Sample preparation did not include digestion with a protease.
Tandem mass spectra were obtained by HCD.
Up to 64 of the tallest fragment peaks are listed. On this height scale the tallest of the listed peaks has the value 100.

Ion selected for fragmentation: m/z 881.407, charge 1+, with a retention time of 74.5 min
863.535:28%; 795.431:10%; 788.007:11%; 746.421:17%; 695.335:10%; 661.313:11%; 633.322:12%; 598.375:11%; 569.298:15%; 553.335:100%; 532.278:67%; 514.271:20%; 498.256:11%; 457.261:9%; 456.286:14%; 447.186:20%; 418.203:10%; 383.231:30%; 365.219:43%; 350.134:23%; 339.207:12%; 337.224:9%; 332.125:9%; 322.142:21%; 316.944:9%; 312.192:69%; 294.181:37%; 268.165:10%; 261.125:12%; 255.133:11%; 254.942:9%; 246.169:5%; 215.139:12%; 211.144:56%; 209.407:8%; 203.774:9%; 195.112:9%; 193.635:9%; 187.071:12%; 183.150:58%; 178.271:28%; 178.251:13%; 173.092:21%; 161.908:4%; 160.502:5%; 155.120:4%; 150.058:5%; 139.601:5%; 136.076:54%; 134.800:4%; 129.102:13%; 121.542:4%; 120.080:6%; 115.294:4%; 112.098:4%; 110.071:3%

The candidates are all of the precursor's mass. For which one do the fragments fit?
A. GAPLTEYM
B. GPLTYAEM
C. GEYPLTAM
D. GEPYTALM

Option: C; peptide: GEYPLTAM. For the b and y ions, the match counts are 3 for A, 4 for B, 8 for C and 4 for D.

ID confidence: 0.99
Interpreted peaks: y_1 (150.058), y_3 (322.142), y_5 (532.278), y_6 (695.335), b_2 (187.071), b_3 (350.134), b_4 (447.186), b_6 (661.313), y_5-H2O (514.271), a_6 (633.322), int(PLT-H2O) (294.181), int(PLT) (312.192), immonium Y (136.076)